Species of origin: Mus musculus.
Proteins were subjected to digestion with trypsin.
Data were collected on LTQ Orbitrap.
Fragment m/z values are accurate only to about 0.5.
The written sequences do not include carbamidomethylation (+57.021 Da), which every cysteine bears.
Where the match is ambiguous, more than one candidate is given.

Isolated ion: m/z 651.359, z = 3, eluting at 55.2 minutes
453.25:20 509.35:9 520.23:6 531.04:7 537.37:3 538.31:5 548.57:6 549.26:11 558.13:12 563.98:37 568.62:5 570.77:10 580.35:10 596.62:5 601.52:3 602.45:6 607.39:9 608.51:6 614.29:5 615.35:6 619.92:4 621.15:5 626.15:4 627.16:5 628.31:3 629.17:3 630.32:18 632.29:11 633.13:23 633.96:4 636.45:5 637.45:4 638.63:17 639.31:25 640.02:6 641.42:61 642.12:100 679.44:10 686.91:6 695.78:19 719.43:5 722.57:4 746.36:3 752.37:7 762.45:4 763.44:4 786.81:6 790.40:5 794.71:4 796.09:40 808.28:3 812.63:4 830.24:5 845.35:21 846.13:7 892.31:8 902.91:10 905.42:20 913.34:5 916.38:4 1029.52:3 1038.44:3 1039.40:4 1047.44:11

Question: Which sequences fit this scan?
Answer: FDVSLLHTK(+6.02)PEVAAQER(+6.02)
Match confidence: 99%

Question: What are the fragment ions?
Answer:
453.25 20 y8++
509.35 9 y4
520.23 6 unassigned
531.04 7 unassigned
537.37 3 unassigned
538.31 5 unassigned
548.57 6 unassigned
549.26 11 unassigned
558.13 12 unassigned
563.98 37 y15+++ or b10-H2O++
568.62 5 unassigned
570.77 10 y10++
580.35 10 y5
596.62 5 unassigned
601.52 3 unassigned
602.45 6 unassigned
607.39 9 unassigned
608.51 6 unassigned
614.29 5 unassigned
615.35 6 unassigned
619.92 4 unassigned
621.15 5 unassigned
626.15 4 unassigned
627.16 5 unassigned
628.31 3 unassigned
629.17 3 unassigned
630.32 18 unassigned
632.29 11 unassigned
633.13 23 unassigned
633.96 4 unassigned
636.45 5 unassigned
637.45 4 unassigned
638.63 17 unassigned
639.31 25 y11++
640.02 6 unassigned
641.42 61 unassigned
642.12 100 unassigned
679.44 10 y6
686.91 6 unassigned
695.78 19 y12++
719.43 5 unassigned
722.57 4 unassigned
746.36 3 unassigned
752.37 7 unassigned
762.45 4 unassigned
763.44 4 unassigned
786.81 6 unassigned
790.40 5 y7-H2O
794.71 4 unassigned
796.09 40 y14++
808.28 3 unassigned
812.63 4 unassigned
830.24 5 unassigned
845.35 21 y15++
846.13 7 unassigned
892.31 8 unassigned
902.91 10 y16++
905.42 20 y8
913.34 5 unassigned
916.38 4 unassigned
1029.52 3 unassigned
1038.44 3 unassigned
1039.40 4 unassigned
1047.44 11 unassigned

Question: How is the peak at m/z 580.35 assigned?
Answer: The ion observed at m/z 580.35 is y5. It represents the last 5 residues (AAQER), charge 1+.

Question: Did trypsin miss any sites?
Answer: None were missed.